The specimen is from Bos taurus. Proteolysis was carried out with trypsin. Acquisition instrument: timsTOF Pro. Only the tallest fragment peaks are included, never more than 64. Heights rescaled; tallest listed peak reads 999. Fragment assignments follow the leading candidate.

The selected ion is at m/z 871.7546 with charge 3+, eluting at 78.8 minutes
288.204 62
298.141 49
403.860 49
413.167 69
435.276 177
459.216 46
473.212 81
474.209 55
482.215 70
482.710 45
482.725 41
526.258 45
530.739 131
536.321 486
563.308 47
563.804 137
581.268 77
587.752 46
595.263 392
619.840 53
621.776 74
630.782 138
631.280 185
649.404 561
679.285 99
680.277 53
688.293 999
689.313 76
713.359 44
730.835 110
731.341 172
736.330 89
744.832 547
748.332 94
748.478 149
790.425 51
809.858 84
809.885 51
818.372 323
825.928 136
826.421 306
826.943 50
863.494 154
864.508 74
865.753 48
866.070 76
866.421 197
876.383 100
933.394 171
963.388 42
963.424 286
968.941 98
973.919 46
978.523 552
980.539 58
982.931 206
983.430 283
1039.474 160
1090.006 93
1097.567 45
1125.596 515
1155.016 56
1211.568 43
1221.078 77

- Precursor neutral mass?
  The calculation (m/z − 1.00728) × 3 returns 2612.242 Da.

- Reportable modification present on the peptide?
  Yes, the peptide is modified: oxidation on M3.

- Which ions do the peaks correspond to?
  b13²⁺ at 688.293, y5 at 649.404, y8 at 978.523, b14²⁺ at 744.832, y9 at 1125.596, y4 at 536.321, b11²⁺ at 595.263, b15²⁺ at 818.372, b9 at 963.424, b18²⁺ iso1 at 983.430, b18²⁺ at 982.931, b12²⁺ iso1 at 631.280, y3 at 435.276, b17²⁺ at 933.394, b19²⁺ at 1039.474, y7 at 863.494, y6 at 748.478, b12²⁺ at 630.782, y14²⁺ at 825.928, b10²⁺ at 530.739, b13-H2O²⁺ at 679.285, b7 at 748.332, b20²⁺ at 1090.006, b14-NH3²⁺ at 736.330, b15-NH3²⁺ at 809.858, b9-H2O²⁺ at 473.212, prec-NH3³⁺ at 866.070, b12-H2O²⁺ at 621.776, b9²⁺ at 482.215, int(PEAD) at 413.167, y2 at 288.204, b21-NH3²⁺ at 1155.016, y10²⁺ at 619.840, int(PEA) at 298.141, prec-H2O³⁺ at 865.753, y9²⁺ at 563.308, b18-H2O²⁺ at 973.919, b22-NH3²⁺ at 1211.568

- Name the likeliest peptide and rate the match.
  * KGM[Oxidation]GQTETNPEADLFDDVITFIR, confident, 99%

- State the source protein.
  Complement component C9 (C9, Q3MHN2), residues 412 to 434.

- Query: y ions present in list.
  y2, y3, y4, y5, y6, y7, y8, y9, y10 and y14.

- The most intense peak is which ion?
  It is b13²⁺ at m/z 688.293: the first 13 residues (KGMGQTETNPEAD), charge 2+.

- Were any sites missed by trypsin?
  Missed after K1; count 1.